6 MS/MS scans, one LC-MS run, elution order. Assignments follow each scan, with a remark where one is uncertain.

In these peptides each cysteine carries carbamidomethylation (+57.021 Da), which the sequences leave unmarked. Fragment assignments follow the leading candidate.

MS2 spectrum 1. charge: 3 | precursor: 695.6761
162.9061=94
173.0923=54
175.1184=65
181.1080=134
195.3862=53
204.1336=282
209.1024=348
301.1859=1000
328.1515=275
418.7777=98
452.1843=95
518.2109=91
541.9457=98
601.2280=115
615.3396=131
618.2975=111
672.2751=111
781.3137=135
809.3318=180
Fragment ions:
204.1336,y2
301.1859,y3
615.3396,y6
209.1024,b2
518.2109,b5
809.3318,b7
328.1515,b3-H2O
181.1080,a2
173.0923,int. AT
Top candidate: HAHGDQYKATDFVVSQPGK
Certainty: 0.90

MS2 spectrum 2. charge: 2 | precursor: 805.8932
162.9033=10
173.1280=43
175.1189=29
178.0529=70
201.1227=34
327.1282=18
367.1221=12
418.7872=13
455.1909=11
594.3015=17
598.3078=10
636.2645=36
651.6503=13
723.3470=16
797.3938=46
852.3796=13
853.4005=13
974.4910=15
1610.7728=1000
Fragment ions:
175.1189,y1
594.3015,y5
723.3470,y6
852.3796,y7
201.1227,b2
173.1280,a2
797.3938,parent-NH3++
1610.7728,parent
Top candidate: SLSEVSREEASNFR
Certainty: 0.90

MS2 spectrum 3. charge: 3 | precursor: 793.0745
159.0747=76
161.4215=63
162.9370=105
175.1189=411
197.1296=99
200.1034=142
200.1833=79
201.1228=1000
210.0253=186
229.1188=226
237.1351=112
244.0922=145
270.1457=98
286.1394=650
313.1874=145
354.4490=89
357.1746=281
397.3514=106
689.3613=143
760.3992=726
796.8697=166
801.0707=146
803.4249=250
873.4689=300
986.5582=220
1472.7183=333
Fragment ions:
175.1189,y1
689.3613,y5
760.3992,y6
873.4689,y7
986.5582,y8
1472.7183,y13
229.1188,b2
286.1394,b3
357.1746,b4
201.1228,a2
200.1034,int. AQ
237.1351,int. VH
244.0922,int. EN
313.1874,int. IAQ
Top candidate: DLGAIAQVHAENGDIIAEEQKR
Certainty: 0.90

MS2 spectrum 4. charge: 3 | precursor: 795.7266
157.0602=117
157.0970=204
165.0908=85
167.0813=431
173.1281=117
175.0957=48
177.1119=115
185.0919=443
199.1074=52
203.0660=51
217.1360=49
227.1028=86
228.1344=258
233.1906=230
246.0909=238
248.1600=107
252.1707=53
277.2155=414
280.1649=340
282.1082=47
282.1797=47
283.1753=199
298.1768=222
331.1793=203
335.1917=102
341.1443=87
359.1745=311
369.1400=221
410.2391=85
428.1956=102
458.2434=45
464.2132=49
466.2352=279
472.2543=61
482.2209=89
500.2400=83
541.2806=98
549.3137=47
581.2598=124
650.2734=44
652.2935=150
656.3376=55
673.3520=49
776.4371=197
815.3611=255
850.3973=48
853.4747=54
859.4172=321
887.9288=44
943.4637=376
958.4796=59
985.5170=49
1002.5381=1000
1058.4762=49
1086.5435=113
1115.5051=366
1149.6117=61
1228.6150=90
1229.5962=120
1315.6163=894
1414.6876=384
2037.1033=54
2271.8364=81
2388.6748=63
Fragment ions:
248.1600,y2
335.1917,y3
466.2352,y4
581.2598,y5
652.2935,y6
815.3611,y7
943.4637,y8
1058.4762,y9
1115.5051,y10
1315.6163,y12
1414.6876,y13
203.0660,b2
500.2400,b5
282.1082,b3-H2O
369.1400,b4-H2O
482.2209,b5-H2O
228.1344,int. LGG
246.0909,int. GGM
280.1649,int. PSI-H2O
298.1768,int. PSI
359.1745,int. LGGM
464.2132,int. GDKY
Top candidate: SDPSILGGMIVSIGDKYADMSTK
Certainty: 0.99
Likely co-fragmented peptide: KGSTEGLGEVQFFPENIFNLR, charge 3, m/z 794.74; its peaks: y4 549.3137, b7 673.3520, y6 776.4371, b9 859.4172, b10 958.4796, y8 1002.5381, b11 1086.5435, y9 1149.6117

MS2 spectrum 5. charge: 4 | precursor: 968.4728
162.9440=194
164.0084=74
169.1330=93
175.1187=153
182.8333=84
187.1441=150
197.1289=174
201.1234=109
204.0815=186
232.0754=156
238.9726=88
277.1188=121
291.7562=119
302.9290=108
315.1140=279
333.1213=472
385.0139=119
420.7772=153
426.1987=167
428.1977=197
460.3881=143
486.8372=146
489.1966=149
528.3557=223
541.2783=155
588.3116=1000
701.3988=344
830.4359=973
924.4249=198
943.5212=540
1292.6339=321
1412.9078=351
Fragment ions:
175.1187,y1
588.3116,y6
701.3988,y7
830.4359,y8
943.5212,y9
232.0754,b2
333.1213,b3
315.1140,b3-H2O
428.1977,b4-H2O
541.2783,b5-H2O
204.0815,a2
Top candidate: CATILFQGKEQPLDDEMKEAFQNAYLELGGLGER
Certainty: 0.60

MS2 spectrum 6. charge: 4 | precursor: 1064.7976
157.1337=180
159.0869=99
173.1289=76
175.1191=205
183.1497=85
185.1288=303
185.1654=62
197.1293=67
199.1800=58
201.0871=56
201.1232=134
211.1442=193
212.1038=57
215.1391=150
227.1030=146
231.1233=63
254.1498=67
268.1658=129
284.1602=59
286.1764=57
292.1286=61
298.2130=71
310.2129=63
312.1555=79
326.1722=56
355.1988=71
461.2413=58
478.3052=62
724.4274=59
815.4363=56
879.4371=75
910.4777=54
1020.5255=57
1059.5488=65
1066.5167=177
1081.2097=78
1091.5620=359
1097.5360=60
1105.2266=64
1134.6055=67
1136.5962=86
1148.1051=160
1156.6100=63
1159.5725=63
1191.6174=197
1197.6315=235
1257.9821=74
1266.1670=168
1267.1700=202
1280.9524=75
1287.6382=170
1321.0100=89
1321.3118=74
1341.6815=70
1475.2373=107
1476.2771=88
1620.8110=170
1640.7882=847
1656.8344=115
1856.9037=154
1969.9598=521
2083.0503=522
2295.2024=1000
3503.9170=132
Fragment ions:
175.1191,y1
1969.9598,y18
2083.0503,y19
1091.5620,y20++
2295.2024,y21
1148.1051,y21++
1197.6315,y22++
1266.1670,y23++
185.1288,b2
298.2130,b3
815.4363,b8-H2O
157.1337,a2
197.1293,int. LT-H2O
201.0871,int. AE
215.1391,int. LT
268.1658,int. ALT-H2O
286.1764,int. ALT
292.1286,int. YQ
461.2413,int. AEFL
Top candidate: LALTSAEFLAYQCEKHVLVILTDMSSYAEALREVSAAR
Certainty: 0.90

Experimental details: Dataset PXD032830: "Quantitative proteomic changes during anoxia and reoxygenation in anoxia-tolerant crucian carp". Sample conditions: organism: Carassius carassius. Peptides were produced with trypsin as the protease. The measurements were made on Q Exactive.